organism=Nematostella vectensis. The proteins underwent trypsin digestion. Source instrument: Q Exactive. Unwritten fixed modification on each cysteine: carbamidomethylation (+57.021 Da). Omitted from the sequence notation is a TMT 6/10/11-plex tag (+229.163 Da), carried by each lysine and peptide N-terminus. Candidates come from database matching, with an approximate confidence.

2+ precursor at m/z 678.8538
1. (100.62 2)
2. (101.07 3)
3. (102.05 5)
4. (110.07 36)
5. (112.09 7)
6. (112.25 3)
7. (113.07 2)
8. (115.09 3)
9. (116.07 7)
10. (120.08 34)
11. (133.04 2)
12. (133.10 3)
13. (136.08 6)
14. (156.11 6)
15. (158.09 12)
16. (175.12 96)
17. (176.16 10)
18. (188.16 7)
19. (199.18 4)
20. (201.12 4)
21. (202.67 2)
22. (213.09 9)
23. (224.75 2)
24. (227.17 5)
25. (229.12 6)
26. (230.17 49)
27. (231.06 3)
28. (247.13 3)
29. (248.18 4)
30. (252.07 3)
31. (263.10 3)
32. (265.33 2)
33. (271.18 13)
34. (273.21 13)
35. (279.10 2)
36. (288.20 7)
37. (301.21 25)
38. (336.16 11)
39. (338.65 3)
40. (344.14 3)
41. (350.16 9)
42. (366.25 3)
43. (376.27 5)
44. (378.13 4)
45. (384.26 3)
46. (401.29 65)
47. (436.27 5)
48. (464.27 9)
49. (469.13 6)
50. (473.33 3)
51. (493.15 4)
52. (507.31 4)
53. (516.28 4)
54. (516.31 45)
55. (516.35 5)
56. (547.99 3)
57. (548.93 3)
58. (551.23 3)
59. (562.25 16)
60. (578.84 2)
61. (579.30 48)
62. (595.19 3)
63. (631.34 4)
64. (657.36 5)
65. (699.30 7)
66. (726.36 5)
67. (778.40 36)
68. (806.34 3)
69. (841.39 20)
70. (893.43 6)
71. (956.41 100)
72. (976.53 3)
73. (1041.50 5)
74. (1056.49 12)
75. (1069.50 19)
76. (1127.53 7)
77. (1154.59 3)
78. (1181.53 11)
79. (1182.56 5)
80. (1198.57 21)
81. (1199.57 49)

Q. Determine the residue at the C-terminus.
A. R, that is, arginine.

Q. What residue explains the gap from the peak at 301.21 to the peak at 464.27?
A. Peak-to-peak difference 163.06; matches tyrosine (Y), residue mass 163.06.

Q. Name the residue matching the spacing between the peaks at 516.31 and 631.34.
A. The distance between the peaks is 115.03, which fits the residue mass of aspartate (D), 115.03.

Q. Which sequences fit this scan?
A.
* AYDFDDLLR (prob. 99%)

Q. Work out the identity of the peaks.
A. 112.09 (imm. R-NH3), 120.08 (imm. F), 136.08 (imm. Y), 158.09 (y1-NH3), 175.12 (y1), 199.18 (int. LL-CO), 201.12 (int. DL-CO), 227.17 (int. LL), 229.12 (int. DL), 230.17 (intact tag), 231.06 (int. DD), 263.10 (int. DF), 271.18 (y2-NH3), 273.21 (a1), 279.10 (int. YD), 288.20 (y2), 301.21 (b1), 344.14 (int. DDL), 378.13 (int. DFD), 384.26 (y3-NH3), 401.29 (y3), 436.27 (a2), 464.27 (b2), 493.15 (int. DFDD), 516.31 (y4), 579.30 (b3), 631.34 (y5), 726.36 (b4), 778.40 (y6), 841.39 (b5), 893.43 (y7), 956.41 (b6), 1041.50 (a7), 1056.49 (y8), 1069.50 (b7)

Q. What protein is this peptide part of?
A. Major facilitator superfamily (MFS) profile domain-containing protein (NEMVEDRAFT_v1g109102, A7S8P8), residues 7 to 15.

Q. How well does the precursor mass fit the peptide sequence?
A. Theoretical m/z 678.8535; mass error +0.5 ppm.

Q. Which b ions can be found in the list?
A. b1, b2, b3, b4, b5, b6 and b7.

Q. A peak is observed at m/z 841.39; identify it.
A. mz=841.39; ion=b5; description=the first 5 residues (AYDFD), charge 1+